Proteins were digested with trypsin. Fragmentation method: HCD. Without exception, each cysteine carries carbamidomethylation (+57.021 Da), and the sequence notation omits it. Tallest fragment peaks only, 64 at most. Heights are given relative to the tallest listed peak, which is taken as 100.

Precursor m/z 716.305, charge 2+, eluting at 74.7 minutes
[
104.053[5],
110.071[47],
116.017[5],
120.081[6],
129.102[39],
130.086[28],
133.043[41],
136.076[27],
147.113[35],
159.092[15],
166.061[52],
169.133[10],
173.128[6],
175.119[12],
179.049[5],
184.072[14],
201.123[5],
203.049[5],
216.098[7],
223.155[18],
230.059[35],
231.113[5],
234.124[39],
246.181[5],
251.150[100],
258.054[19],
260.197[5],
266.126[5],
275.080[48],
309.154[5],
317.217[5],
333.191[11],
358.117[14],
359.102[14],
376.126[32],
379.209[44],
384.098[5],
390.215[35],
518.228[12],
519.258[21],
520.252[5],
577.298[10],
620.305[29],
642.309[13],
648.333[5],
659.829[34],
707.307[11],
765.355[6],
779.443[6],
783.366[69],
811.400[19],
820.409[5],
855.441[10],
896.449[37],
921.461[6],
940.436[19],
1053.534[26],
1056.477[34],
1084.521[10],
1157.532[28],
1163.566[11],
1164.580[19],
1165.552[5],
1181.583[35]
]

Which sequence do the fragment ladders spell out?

Converting the precursor at m/z 716.305 (2+) to neutral mass gives 1430.595 Da.

y series (read from the C-terminus; start 19.018, water plus a proton):
y1 147.113: +128.095 = K
y2 333.191: +186.078 = W
y3 390.215: +57.024 = G
y4 519.258: +129.043 = E
y5 620.305: +101.047 = T
y6 783.366: +163.061 = Y
y7 896.449: +113.083 = L/I
y8 1056.477: +160.028 = C(+57.02)
y9 1157.532: +101.055 = T
Delta (MH+ - last y): 274.07 = a gap that could be C(+57.02) + N

Take a proton (1.007) as the start and read the b series from the N-terminus:
b2 275.080: +274.073 = a gap that could be C(+57.02) + N
b3 376.126: +101.046 = T

From these steps alone: [gap 274.073]TCLYTEGWK. I and L are not distinguished.

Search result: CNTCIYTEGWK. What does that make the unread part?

C[Carbamidomethyl]N accounts for the 274.073 gap (calc. 274.074).
Peptide mass: 1430.596 Da (calculated).

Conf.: 99%
Assigned peaks:
129.10	y1-H2O
130.09	y1-NH3
133.04	a1
136.08	immonium Y
147.11	y1
159.09	immonium W
216.10	internal NT
258.05	b2-NH3
275.08	b2
333.19	y2
358.12	b3-H2O
359.10	b3-NH3
376.13	b3
390.22	y3
519.26	y4
620.31	y5
707.31	parent-H2O(2+)
765.36	y6-H2O
783.37	y6
896.45	y7
1056.48	y8
1157.53	y9